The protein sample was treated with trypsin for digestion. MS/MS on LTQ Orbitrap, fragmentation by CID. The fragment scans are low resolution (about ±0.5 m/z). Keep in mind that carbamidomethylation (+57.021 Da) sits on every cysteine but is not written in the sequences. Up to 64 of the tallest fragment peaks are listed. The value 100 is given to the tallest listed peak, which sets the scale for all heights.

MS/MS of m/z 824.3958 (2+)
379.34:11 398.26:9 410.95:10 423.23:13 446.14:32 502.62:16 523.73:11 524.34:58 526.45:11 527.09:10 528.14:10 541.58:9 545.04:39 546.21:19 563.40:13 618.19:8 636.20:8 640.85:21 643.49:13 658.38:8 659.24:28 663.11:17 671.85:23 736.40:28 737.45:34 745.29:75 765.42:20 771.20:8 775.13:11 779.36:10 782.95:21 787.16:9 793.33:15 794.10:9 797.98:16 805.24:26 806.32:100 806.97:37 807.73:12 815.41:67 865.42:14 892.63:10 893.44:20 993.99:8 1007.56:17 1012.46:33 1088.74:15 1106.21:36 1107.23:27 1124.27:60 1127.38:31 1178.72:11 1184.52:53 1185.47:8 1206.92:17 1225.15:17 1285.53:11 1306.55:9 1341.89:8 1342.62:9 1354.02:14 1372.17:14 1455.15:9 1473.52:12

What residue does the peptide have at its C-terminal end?
Arginine, written R.

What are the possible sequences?
GTFGTGDFQNVTFTR
Chance of being right: 0.99
Alternative assignments: -

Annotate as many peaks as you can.
423.23  y3+
446.14  b5-H2O+
524.34  y4+
618.19  b7-H2O+
636.20  b7+
643.49  y11++
671.85  y12++
737.45  y6+
745.29  y13++
815.41  p-H2O++
865.42  y7+
1012.46  y8+
1124.27  b11+
1127.38  y9+
1184.52  y10+
1185.47  y10+ M+1
1285.53  y11+
1342.62  y12+
1473.52  b14+

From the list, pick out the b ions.
b7, b11 and b14.

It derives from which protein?
Outer membrane autotransporter barrel domain protein (Amuc_1039, B2UQY0), residues 806 to 820 (not unique: other genes encoding it, 1).